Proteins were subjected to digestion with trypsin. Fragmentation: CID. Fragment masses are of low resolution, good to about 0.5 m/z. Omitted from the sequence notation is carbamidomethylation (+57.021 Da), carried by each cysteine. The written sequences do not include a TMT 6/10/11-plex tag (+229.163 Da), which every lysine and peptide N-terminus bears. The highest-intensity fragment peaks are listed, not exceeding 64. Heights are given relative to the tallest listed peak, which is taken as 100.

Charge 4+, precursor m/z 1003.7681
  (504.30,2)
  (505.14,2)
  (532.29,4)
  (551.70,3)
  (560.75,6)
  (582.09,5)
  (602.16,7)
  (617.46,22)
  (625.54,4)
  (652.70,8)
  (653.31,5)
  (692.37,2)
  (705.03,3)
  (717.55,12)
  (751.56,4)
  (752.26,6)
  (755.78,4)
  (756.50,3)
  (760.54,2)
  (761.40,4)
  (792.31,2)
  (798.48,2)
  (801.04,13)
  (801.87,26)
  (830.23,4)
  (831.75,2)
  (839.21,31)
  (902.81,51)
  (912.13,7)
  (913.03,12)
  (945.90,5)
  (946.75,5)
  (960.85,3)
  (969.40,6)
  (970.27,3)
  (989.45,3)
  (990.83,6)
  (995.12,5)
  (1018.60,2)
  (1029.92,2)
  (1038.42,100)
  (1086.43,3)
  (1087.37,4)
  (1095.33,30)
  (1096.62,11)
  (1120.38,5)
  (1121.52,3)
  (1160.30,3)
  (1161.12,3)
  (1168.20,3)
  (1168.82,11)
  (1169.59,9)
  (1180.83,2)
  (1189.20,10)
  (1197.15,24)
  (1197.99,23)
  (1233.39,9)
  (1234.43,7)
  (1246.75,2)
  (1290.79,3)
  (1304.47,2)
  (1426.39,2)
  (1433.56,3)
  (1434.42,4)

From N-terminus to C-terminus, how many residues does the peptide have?
It contains 34 residues.

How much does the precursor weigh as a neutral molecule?
The calculation (m/z − 1.00728) × 4 returns 4011.043 Da.

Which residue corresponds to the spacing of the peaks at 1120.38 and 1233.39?
The match is leucine or isoleucine (L/I): gap 113.01, residue mass 113.08.

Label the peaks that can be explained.
602.16 -> y3 +EPK, 902.81 -> y14(2+), 1038.42 -> y17(2+) +PSS, 1095.33 -> y18(2+) +N, 1168.82 -> y19(2+) +F, 1197.15 -> y20(2+) +G, 532.29 -> b4, 792.31 -> b6 +PY, 1120.38 -> b9 +NTL, 1233.39 -> b10 +I, 617.46 -> b10(2+), 1304.47 -> b11 +A, 1433.56 -> b12 +E, 717.55 -> b12(2+), 839.21 -> b15(2+) +SVG, 969.40 -> b17(2+) +FN, 1121.52 -> b9 isotope, 1234.43 -> b10 isotope

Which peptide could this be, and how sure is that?
- GGTSPYNTLIAESVGFNPSSPPVFNSPGSYREPK (0.99)

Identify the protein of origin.
Adhesion G protein-coupled receptor L1 (Adgrl1, Q80TR1), residues 1189 to 1222.

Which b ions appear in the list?
b4, b6, b9, b10, b11, b12, b15 and b17.

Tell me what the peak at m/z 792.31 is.
mz=792.31; ion=b6; description=the first 6 residues (GGTSPY), charge 1+

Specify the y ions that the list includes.
y3, y14, y17, y18, y19 and y20.